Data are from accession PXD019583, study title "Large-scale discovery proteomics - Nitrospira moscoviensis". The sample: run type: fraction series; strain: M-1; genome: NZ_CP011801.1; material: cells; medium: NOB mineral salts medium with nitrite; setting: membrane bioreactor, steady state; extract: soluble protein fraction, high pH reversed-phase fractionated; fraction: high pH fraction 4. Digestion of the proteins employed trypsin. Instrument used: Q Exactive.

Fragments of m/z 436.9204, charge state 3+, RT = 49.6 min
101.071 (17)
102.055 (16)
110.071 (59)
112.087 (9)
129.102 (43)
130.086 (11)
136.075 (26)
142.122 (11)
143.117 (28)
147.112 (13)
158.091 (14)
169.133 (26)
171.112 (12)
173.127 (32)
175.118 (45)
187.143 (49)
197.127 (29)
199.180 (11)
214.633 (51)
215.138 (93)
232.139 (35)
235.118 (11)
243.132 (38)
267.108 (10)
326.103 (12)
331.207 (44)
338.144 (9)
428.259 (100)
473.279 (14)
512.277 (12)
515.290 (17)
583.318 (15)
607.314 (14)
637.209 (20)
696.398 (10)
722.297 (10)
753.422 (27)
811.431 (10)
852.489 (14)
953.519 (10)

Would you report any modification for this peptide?
No, none to report.

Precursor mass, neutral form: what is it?
1307.739 Da, from (m/z − 1.00728) × 3.

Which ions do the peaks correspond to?
102.055 is immonium E | 110.071 is immonium H | 129.102 is y1-H2O | 130.086 is y1-NH3 | 147.112 is y1 | 215.138 is a2 | 243.132 is b2 | 338.144 is internal-AHE | 512.277 is y4 | 583.318 is y5 | 696.398 is y6 | 753.422 is y7 | 852.489 is y8

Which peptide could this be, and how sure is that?
LELTVGIAHEVK
Reliability: confident, 99%

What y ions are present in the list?
y1, y4, y5, y6, y7 and y8.